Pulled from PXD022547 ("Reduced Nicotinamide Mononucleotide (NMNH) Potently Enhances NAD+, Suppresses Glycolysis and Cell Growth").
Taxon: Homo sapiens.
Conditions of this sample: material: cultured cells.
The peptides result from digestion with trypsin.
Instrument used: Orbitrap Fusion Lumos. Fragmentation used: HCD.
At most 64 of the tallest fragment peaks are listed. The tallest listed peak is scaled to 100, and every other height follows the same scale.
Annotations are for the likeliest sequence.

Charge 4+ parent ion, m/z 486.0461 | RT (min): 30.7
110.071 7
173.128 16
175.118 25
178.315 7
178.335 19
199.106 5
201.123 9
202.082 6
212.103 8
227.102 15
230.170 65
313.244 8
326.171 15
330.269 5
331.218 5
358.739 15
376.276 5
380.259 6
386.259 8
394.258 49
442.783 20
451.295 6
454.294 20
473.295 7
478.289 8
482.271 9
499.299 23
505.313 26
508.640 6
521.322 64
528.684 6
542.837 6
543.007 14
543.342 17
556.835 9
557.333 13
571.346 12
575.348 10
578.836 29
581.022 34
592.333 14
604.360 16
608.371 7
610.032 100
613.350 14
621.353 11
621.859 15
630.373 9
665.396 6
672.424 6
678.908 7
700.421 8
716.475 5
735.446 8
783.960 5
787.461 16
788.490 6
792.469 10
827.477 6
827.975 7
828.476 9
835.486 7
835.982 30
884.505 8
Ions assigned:
* 610.032 = y(12)+++
* 230.170 = whole tag
* 521.322 = y(7)++
* 581.022 = y(11)+++
* 578.836 = y(8)++
* 505.313 = y(9)+++
* 175.118 = y(1)
* 499.299 = y(4)
* 543.342 = internal AK[+229.1629]N
* 173.128 = a(2)
* 543.007 = y(10)+++
* 201.123 = b(2)
* 482.271 = y(4)-NH3
* 700.421 = internal NLK[+229.1629]D
* 672.424 = internal SNLK[+229.1629]
Proposed sequence: ISNLK[+229.1629]DAK[+229.1629]NPNLR
Assignment confidence: 99%
Elemental formula: C79[13C]8H151N23[15N]2O24; Calculated mass: 1940.1573 Da; Precursor error: -1.0 ppm; Share of listed intensity explained: 46%; Backbone bonds with an ion: 8 of 12; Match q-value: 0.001; Precursor neutral mass: 1940.155 Da; Residues the ladder does not order: A7-N9, P10-L12